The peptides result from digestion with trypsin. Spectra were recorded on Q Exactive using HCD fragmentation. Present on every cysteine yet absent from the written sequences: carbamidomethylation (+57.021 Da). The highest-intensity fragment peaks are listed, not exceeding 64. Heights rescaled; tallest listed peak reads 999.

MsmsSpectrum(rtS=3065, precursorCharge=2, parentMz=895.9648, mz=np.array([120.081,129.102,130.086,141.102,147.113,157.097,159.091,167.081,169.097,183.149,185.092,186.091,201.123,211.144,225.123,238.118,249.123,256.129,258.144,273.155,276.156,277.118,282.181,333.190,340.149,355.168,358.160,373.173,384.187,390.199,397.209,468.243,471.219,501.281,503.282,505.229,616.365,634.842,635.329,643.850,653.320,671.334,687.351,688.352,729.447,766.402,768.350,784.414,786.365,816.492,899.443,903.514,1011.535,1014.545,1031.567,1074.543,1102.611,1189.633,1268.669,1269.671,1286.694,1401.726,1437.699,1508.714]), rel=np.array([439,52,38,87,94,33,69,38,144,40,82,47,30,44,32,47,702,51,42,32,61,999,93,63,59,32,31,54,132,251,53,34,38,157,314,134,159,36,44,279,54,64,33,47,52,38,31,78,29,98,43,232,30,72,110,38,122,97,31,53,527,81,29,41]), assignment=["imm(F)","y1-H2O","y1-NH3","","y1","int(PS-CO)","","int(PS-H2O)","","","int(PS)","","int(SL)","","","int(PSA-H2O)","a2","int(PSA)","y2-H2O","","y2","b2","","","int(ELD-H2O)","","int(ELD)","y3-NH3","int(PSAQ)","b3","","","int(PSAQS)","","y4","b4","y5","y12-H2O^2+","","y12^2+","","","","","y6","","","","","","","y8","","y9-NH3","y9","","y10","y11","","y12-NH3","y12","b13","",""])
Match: FELDPSAQSSLILNEK [firm]
Modifications: none; Precursor error: +2.9 ppm; Share of listed intensity explained: 77%; Bonds covered: 13 of 15; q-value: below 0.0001